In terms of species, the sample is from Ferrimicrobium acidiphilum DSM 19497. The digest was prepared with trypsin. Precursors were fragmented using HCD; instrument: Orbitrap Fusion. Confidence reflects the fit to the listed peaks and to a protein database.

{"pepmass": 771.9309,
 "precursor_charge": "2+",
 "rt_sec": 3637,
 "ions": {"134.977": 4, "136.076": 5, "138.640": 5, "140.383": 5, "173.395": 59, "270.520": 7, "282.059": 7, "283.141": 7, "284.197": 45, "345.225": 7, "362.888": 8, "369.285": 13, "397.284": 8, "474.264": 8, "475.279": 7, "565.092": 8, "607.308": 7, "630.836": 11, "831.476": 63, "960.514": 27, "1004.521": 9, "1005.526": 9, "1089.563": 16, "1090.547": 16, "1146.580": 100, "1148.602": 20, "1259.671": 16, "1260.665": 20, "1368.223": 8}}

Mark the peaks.
345.225 = y3, 474.264 = y4, 831.476 = y7, 960.514 = y8, 1089.563 = y9, 1146.580 = y10, 1259.671 = y11, 284.197 = b3, 397.284 = b4, 369.285 = a4, 1260.665 = y11 isotope

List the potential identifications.
- LGLIGQ[Deamidated]EPLFEIGR | confident, 99%

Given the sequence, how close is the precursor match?
Using the theoretical m/z of 771.9299, one obtains an error of +1.2 ppm.